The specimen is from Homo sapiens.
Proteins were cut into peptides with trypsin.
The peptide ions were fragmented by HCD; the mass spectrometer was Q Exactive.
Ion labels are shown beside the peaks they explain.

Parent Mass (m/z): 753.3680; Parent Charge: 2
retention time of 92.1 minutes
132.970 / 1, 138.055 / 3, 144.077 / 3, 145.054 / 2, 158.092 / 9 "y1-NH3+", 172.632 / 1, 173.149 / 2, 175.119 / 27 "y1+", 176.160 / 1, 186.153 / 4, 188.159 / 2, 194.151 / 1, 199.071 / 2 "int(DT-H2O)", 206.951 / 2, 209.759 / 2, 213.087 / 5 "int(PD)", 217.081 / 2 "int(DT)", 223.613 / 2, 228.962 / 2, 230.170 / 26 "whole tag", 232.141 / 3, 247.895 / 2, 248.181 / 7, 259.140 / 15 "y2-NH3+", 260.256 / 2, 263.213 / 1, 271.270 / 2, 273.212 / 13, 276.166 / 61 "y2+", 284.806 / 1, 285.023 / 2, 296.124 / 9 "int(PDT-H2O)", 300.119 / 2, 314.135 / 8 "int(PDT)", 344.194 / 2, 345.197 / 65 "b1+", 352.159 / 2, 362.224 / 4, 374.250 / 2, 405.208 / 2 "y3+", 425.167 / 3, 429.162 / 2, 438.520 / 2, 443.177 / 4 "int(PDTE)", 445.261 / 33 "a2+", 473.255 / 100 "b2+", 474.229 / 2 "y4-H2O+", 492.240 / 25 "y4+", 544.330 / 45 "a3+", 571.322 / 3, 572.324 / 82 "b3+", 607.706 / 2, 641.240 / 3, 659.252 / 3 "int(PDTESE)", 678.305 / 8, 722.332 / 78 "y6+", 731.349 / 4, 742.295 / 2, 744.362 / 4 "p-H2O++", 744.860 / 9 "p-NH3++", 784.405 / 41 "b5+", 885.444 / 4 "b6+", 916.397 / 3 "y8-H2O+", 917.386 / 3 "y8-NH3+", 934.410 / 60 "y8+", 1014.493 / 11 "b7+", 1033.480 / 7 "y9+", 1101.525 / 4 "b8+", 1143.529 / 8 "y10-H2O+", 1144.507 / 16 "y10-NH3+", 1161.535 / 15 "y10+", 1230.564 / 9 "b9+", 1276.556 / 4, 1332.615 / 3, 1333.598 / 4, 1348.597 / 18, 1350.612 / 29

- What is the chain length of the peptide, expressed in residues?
  Its length is 11 residues.

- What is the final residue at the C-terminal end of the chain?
  It is arginine (R).

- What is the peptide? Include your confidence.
  (tmt)-DQVPDTESETR
Probability: 99%

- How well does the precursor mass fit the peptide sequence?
  Expected m/z 753.3677; deviation +0.4 ppm.

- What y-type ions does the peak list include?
  y1, y2, y3, y4, y6, y8, y9 and y10.